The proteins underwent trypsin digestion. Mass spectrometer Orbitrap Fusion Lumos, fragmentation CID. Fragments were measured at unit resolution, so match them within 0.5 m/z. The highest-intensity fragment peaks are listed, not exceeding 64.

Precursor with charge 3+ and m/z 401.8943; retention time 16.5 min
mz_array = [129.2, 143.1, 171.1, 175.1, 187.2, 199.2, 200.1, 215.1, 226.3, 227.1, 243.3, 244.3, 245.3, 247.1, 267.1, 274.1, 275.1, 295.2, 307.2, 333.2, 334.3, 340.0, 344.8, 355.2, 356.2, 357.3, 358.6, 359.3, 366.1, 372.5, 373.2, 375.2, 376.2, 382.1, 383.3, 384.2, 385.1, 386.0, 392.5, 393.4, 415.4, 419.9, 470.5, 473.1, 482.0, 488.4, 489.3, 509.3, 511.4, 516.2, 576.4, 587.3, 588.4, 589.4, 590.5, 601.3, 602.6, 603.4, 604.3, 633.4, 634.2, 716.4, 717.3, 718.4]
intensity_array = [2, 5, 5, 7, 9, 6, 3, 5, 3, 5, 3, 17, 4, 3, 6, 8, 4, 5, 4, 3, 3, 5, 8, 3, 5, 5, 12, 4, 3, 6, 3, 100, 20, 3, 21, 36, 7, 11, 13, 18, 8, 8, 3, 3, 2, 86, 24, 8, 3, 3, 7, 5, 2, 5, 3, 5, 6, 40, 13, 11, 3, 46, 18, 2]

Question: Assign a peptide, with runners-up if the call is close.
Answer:
1. KGDTSNIITVR (secure, 99%)

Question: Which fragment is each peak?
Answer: {"175.1": "y1", "274.1": "y2", "358.6": "b7^2+ or y6^2+", "375.2": "y3", "376.2": "y3 iso1", "384.2": "b4-H2O", "385.1": "b4-H2O iso1", "415.4": "b8^2+", "488.4": "y4", "603.4": "b6", "604.3": "b6 iso1", "716.4": "b7", "717.3": "b7 iso1"}

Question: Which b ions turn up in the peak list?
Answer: b6, b7 and b8.